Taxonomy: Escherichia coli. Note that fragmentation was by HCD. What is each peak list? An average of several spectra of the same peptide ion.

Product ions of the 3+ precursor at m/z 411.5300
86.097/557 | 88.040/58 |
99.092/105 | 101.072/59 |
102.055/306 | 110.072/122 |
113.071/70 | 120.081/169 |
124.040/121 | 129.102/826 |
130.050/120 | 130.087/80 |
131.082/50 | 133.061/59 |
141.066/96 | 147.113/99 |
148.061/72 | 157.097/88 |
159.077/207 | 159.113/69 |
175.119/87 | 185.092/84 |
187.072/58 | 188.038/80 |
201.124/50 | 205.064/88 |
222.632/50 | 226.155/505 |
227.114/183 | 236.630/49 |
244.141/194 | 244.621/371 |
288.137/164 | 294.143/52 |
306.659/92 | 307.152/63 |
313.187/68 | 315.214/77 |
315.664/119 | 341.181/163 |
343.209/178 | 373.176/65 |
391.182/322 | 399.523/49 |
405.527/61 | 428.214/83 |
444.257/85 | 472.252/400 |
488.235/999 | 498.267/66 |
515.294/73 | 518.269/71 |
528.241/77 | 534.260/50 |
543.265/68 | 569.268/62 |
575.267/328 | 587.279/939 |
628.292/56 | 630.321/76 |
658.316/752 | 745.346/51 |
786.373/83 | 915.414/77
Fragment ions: 148.061 is y1 +E, 391.182 is y3 +KD, 488.235 is y4 +P, 244.621 is y4^2+, 575.267 is y5 +S, 288.137 is y5^2+, 244.141 is b2 +SR, 343.209 is b3 +V, 472.252 is b4 +E, 236.630 is b4^2+, 587.279 is b5 +N(+0.98), 294.143 is b5^2+, 658.316 is b6 +A, 745.346 is b7 +S, 373.176 is b7^2+, 543.265 is b10^2+ +PKD, 130.050 is y1-18, 628.292 is y6-18, 227.114 is b2-17, 569.268 is b5-18, 534.260 is b10-18^2+, 315.214 is a3, 444.257 is a4, 630.321 is a6, 405.527 is precursor-18^3+, 131.082 is internal AS-28, 141.066 is internal AS-18, 157.097 is internal SP-28, 159.077 is internal AS, 185.092 is internal SP, 187.072 is internal N(+0.98)A, 226.155 is internal PK, 313.187 is internal SPK, 341.181 is internal PKD, 428.214 is internal SPKD, 88.040 is imm. D, 102.055 is imm. E
Candidate: SRVEN(+0.98)ASPKDE [confident]
Calculated monoisotopic mass: 1231.5681 Da
Intensity explained: 69%
Backbone bonds with an ion: 8 of 10
Source protein: Integration host factor subunit alpha (ihfA, P0A6X7)
Protein positions: 89-99